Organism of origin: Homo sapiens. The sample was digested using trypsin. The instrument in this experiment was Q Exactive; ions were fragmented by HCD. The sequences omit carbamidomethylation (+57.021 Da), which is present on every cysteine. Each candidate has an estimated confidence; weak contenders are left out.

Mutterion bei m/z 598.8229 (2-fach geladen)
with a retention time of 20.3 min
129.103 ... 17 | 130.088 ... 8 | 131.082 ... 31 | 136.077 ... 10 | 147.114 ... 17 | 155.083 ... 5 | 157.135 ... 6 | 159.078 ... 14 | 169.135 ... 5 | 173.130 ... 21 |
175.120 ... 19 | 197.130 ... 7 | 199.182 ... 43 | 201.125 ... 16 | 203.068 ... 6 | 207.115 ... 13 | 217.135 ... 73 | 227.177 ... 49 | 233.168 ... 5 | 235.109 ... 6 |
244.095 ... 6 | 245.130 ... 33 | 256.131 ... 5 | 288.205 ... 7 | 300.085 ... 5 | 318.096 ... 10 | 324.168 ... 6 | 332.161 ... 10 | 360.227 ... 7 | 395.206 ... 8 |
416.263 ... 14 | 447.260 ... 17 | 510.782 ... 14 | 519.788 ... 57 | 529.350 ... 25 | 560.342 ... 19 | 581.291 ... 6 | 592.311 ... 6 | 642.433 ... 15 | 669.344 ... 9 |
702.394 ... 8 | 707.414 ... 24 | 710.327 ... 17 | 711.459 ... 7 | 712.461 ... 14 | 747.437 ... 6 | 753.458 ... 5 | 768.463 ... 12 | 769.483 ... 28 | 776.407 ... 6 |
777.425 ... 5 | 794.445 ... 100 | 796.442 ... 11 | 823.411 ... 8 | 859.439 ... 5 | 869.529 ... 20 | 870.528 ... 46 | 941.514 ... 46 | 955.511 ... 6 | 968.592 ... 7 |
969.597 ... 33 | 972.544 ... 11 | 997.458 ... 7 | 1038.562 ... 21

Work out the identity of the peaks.
147.114 → y(1)
360.227 → y(3)
447.260 → y(4)
560.342 → y(5)
707.414 → y(6)
794.445 → y(7)
941.514 → y(8)
1038.562 → y(9)
519.788 → y(9) 2+
159.078 → b(2)
256.131 → b(3)
129.103 → y(1)-H2O
130.088 → y(1)-NH3
777.425 → y(7)-NH3
510.782 → y(9)-H2O 2+
131.082 → a(2)
332.161 → internal-PFS

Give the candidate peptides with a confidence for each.
1. SAPFSFLSNVK, probability 99%

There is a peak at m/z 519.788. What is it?
What appears at m/z 519.788 is y(9) 2+, namely the last 9 residues (PFSFLSNVK), charge 2+.

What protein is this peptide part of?
Interleukin-1 alpha (IL1A, P01583), residues 113 to 123.